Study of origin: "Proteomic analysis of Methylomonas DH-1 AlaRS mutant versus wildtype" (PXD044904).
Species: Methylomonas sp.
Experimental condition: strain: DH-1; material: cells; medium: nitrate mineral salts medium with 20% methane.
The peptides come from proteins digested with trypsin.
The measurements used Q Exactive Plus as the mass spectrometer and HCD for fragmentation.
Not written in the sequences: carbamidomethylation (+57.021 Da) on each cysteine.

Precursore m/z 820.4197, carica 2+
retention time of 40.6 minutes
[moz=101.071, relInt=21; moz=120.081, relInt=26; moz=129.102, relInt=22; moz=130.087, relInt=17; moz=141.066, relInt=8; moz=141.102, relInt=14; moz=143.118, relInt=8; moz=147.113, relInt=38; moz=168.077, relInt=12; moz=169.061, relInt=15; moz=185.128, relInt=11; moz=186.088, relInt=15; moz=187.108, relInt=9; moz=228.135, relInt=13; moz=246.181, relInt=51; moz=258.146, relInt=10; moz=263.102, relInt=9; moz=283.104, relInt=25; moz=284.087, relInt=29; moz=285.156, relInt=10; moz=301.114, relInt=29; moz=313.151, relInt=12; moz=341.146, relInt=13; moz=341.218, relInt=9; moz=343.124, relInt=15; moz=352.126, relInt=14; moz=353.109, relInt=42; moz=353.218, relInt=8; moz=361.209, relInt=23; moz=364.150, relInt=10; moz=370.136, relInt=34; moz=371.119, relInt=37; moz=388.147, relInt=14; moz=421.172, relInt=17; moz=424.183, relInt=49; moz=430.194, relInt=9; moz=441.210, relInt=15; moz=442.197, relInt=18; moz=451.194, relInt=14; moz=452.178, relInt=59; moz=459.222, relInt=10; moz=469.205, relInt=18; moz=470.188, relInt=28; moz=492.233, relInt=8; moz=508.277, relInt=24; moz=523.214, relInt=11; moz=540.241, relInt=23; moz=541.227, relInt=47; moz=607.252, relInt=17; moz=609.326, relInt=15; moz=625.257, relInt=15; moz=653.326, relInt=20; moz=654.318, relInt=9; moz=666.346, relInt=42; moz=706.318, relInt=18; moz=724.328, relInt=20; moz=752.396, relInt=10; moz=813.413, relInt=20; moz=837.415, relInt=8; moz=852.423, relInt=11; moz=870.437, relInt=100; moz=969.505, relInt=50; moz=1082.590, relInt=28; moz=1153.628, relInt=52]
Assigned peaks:
y1: 147.113
y2: 246.181
y3: 361.209
y4: 508.277
y5: 609.326
y6: 666.346
y7: 813.413
y8: 870.437
y9: 969.505
y10: 1082.590
y11: 1153.628
b2: 186.088
b3: 301.114
b4: 388.147
y1-H2O: 129.102
y1-NH3: 130.087
y8-H2O: 852.423
b2-H2O: 168.077
b2-NH3: 169.061
b3-H2O: 283.104
b3-NH3: 284.087
b4-H2O: 370.136
b4-NH3: 371.119
b5-H2O: 469.205
b5-NH3: 470.188
b6-H2O: 540.241
b6-NH3: 541.227
b7-H2O: 653.326
b8-H2O: 752.396
a1: 101.071
internal AL: 185.128
internal SV: 187.108
internal SVA: 258.146
internal FD: 263.102
internal ALVG: 341.218
internal TFD: 364.150
internal GTFD: 421.172
Imm-F: 120.081
Matches:
1. QGDSVALVGFGTFDVK (99%)
Mods: none | Elemental formula: C74H114N18O24 | Theoretical neutral mass: 1638.8253 Da | Precursor error: -0.3 ppm | Matched intensity: 69% | Backbone bonds with an ion: 14 of 15